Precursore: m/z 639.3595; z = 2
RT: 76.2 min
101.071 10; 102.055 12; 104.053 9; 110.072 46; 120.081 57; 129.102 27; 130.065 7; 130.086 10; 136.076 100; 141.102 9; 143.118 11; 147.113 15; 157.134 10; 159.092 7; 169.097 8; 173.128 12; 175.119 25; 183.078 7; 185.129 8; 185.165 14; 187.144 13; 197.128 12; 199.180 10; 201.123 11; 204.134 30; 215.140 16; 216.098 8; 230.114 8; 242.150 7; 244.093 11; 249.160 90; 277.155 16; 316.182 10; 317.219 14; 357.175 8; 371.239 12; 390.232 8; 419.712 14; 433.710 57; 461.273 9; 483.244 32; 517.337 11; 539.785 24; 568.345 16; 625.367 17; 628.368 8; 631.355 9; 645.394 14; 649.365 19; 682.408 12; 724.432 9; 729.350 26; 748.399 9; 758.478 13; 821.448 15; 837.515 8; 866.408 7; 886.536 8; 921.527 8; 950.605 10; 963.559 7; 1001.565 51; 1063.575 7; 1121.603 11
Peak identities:
* 147.113 = y(1)
* 204.134 = y(2)
* 317.219 = y(3)
* 517.337 = y(5)
* 645.394 = y(6)
* 758.478 = y(7)
* 886.536 = y(8)
* 1001.565 = y(9)
* 277.155 = b(2)
* 129.102 = y(1)-18
* 130.086 = y(1)-17
* 628.368 = y(6)-17
* 249.160 = a(2)
* 357.175 = internal IDQ
* 101.071 = Imm-Q
* 136.076 = Imm-Y
Peptide: YIDQIQSLIGK - near certain, 99%
Elemental formula: C58H96N14O18; Calculated mass: 1276.7027 Da; Precursor mass error: +1.4 ppm; Explained intensity: 38%; Observed mass: 1276.704 Da; Stretches of unproven order: Y1-I2, S7-L8

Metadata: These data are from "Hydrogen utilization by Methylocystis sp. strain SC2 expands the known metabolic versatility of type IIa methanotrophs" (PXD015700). Source species: Methylocystis hydrogenophila. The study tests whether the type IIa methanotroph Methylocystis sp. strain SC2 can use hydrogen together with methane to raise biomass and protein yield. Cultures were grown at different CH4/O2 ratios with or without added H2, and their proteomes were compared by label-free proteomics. Experimental condition: strain: SC2; material: cells. Digestion of the proteins employed trypsin. MS used: Q Exactive.